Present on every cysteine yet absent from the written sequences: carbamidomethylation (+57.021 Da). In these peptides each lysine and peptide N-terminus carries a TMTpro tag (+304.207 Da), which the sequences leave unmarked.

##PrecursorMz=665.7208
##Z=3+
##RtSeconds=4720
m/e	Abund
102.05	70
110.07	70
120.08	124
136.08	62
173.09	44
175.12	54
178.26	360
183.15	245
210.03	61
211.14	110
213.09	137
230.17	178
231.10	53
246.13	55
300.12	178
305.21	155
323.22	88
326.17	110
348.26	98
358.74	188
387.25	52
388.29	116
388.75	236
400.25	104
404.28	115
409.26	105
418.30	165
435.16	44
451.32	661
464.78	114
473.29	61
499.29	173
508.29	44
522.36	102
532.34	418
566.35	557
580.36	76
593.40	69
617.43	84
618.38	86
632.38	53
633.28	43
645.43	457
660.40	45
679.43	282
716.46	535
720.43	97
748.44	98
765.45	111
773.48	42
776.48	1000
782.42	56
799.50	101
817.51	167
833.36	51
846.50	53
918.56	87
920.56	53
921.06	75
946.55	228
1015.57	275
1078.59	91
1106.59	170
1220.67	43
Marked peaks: 451.32 -> y1; 566.35 -> y2; 679.43 -> y3; 776.48 -> y4; 388.75 -> y4²⁺; 418.30 -> b1; 532.34 -> b2; 645.43 -> b3; 716.46 -> b4; 817.51 -> b5; 946.55 -> b6; 1106.59 -> b7; 799.50 -> b5-H2O; 617.43 -> a3; 918.56 -> a6; 1078.59 -> a7; 173.09 -> internal AT; 183.15 -> internal LP-CO; 211.14 -> internal LP; 213.09 -> internal TE-H2O; 231.10 -> internal TE; 326.17 -> internal PLD; 102.05 -> immonium E; 305.21 -> tag ion
Call: LNIATECLPLDK
Confidence: confident
Chemical formula: C76[13C]14H153N17[15N]4O26S
Organism: Mus musculus

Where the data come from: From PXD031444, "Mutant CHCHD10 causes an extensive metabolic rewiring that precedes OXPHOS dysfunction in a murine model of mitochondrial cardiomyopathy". The biological material was derived from Mus musculus. Enzymatic digestion was performed using trypsin. Precursors were fragmented using HCD; instrument: Orbitrap Fusion Lumos.